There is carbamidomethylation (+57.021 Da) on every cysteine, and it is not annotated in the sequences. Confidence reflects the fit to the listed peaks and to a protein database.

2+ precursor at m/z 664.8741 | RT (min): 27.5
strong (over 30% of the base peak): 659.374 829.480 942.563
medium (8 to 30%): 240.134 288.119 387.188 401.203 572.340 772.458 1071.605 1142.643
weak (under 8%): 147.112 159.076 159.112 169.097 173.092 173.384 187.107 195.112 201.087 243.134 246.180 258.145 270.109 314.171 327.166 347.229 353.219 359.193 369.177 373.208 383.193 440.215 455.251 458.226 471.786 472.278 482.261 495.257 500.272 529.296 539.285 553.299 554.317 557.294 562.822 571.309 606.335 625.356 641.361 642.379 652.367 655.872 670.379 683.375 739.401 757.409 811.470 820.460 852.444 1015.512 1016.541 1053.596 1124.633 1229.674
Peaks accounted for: 147.112 -> y1 +K; 246.180 -> y2 +V; 347.229 -> y3 +T; 572.340 -> y5 +PQ; 659.374 -> y6 +S; 772.458 -> y7 +L; 829.480 -> y8 +G; 942.563 -> y9 +L; 471.786 -> y9++; 1071.605 -> y10 +Q[Deamidated]; 1142.643 -> y11 +A; 1229.674 -> y12 +S; 187.107 -> b2 +VS; 258.145 -> b3 +A; 387.188 -> b4 +Q[Deamidated]; 500.272 -> b5 +L; 557.294 -> b6 +G; 670.379 -> b7 +L; 757.409 -> b8 +S; 641.361 -> y6-H2O; 811.470 -> y8-H2O; 1053.596 -> y10-H2O; 1124.633 -> y11-H2O; 562.822 -> y11-H2O++; 606.335 -> y12-H2O++; 169.097 -> b2-H2O; 240.134 -> b3-H2O; 369.177 -> b4-H2O; 482.261 -> b5-H2O; 539.285 -> b6-H2O; 652.367 -> b7-H2O; 739.401 -> b8-H2O; 159.112 -> a2; 359.193 -> a4; 472.278 -> a5; 529.296 -> a6; 642.379 -> a7; 655.872 -> precursor-H2O++; 159.076 -> internal-SA; 173.092 -> internal-AQ[Deamidated]-CO; 201.087 -> internal-AQ[Deamidated]; 243.134 -> internal-Q[Deamidated]L; 270.109 -> internal-SAQ[Deamidated]-H2O; 288.119 -> internal-SAQ[Deamidated]; 314.171 -> internal-AQ[Deamidated]L; 327.166 -> internal-PQT; 401.203 -> internal-SAQ[Deamidated]L
Putative peptide: VSAQ[Deamidated]LGLSPQTVK
Conf.: 99%
PTMs: deamidation on Q4 | Monoisotopic mass: 1327.7347 Da | Mass error: -0.8 ppm | Intensity explained: 92% | Backbone bonds with an ion: 11 of 12 | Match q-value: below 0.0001 | From protein: Uncharacterized protein (FEAC_24890, A0A0D8FRP0) | Organism: Ferrimicrobium acidiphilum

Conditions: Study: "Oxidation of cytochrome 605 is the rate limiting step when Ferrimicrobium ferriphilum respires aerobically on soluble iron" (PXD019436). Source organism: Ferrimicrobium acidiphilum DSM 19497. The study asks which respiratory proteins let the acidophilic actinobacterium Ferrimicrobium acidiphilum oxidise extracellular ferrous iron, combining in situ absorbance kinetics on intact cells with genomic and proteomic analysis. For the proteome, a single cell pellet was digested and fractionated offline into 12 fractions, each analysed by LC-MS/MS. Conditions of this sample: strain: DSM 19497; material: cells. Proteins were cut into peptides with trypsin. The measurements used Orbitrap Fusion as the mass spectrometer and HCD for fragmentation.